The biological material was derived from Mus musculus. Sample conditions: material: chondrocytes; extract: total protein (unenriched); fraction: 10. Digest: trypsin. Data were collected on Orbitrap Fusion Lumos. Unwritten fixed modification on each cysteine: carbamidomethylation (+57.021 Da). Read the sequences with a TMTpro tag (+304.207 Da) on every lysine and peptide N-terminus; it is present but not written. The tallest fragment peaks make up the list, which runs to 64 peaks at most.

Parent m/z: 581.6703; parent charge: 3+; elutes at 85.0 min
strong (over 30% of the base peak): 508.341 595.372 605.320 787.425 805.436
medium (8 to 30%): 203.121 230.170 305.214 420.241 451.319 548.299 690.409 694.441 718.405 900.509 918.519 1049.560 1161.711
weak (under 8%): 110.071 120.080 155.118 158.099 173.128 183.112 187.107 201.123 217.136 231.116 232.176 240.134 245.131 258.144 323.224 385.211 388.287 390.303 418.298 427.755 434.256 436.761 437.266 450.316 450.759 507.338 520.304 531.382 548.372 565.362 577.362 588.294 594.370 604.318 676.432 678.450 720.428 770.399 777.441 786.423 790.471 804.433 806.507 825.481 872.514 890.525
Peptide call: DQGLSIMVSGK (99%)
Modifications: only the fixed ones
Molecular formula: C63[13C]14H133N15[15N]4O23S
Monoisotopic mass: 1741.9894 Da
Bonds covered: 10 of 10
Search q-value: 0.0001
Species: Mus musculus
Order not shown by the fragments: none
Annotated peaks: 173.128 = int. LS-CO; 183.112 = int. LS-H2O; 187.107 = int. VS; 201.123 = int. LS; 203.121 = int. MV-CO; 217.136 = int. IM-CO; 231.116 = int. MV; 240.134 = int. GLS-H2O; 245.131 = int. IM; 258.144 = int. GLS; 305.214 = intact tag; 420.241 = b1; 451.319 = y1; 508.341 = y2; 520.304 = a2; 548.299 = b2; 577.362 = y3-H2O; 588.294 = b3-NH3; 595.372 = y3; 605.320 = b3; 676.432 = y4-H2O; 690.409 = a4; 694.441 = y4; 718.405 = b4; 777.441 = a5; 787.425 = b5-H2O; 805.436 = b5; 825.481 = y5; 890.525 = a6; 900.509 = b6-H2O; 918.519 = b6; 1049.560 = b7